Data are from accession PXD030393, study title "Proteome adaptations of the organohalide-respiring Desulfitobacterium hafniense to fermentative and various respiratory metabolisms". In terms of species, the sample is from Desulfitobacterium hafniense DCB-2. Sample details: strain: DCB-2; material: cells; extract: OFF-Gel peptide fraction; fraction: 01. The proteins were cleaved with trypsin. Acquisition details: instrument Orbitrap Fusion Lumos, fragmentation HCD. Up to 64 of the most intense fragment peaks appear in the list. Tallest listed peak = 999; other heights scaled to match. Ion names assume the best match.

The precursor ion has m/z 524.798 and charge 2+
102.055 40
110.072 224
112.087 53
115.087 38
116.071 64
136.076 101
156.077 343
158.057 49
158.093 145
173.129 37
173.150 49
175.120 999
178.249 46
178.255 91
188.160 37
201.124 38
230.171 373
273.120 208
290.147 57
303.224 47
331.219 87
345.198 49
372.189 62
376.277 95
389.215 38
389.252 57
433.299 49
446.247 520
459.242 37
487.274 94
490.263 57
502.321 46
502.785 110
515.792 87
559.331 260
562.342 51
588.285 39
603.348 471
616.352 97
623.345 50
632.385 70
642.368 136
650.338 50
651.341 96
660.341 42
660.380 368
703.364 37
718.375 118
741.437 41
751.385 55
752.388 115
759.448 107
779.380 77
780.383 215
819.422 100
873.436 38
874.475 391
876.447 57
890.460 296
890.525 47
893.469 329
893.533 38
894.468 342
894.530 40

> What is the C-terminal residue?
Arginine [R].

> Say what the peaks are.
175.12 -> y1, 290.15 -> y2, 389.22 -> y3, 490.26 -> y4, 603.35 -> y5, 718.38 -> y6, 331.22 -> b1, 446.25 -> b2, 559.33 -> b3, 660.38 -> b4, 759.45 -> b5, 874.48 -> b6, 158.09 -> y1-17, 273.12 -> y2-17, 372.19 -> y3-17, 642.37 -> b4-18, 741.44 -> b5-18, 303.22 -> a1, 632.39 -> a4, 515.79 -> parent-18^2, 173.13 -> int(TV-28), 201.12 -> int(TV), 112.09 -> Imm-R-17, 230.17 -> whole tag

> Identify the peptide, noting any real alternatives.
(+229.16)-TDLTVDR
Confidence in the match: secure, 99%
Close rivals: none

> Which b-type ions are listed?
b1, b2, b3, b4, b5 and b6.